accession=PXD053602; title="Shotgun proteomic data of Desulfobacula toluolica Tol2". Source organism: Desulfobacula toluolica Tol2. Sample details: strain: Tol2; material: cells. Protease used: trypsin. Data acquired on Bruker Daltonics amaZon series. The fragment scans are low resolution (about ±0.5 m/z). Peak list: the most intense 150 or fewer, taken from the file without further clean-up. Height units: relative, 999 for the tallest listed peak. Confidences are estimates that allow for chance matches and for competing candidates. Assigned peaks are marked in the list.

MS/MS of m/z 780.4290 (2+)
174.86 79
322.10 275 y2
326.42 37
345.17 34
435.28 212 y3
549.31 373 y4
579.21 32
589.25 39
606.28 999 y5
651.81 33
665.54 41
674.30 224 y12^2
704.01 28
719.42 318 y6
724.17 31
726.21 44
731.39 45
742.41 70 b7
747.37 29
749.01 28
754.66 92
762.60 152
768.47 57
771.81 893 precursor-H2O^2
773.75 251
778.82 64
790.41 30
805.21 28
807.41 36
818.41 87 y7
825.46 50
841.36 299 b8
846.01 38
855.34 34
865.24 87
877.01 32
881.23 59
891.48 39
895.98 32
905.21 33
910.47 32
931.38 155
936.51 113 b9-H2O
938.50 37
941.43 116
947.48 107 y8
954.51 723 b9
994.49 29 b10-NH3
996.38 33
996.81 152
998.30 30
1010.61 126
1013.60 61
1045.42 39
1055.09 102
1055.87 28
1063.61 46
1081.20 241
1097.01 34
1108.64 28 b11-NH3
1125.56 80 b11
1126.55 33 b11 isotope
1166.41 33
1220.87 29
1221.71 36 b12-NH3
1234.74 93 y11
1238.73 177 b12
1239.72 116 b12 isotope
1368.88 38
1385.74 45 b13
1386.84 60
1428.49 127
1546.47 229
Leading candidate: VLIGTEEVLGNIFR [0.99]
Modified residues: none | Elemental formula: C71H118N18O21 | Calculated mass: 1558.8719 Da | Mass error: -18.2 ppm | Explained intensity: 61% | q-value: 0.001 | Protein: Conserved uncharacterized protein (TOL2_C34250, K0NRK8) | Protein's organism: Desulfobacula toluolica | Residues the ladder does not order: V1-L2, G4-E6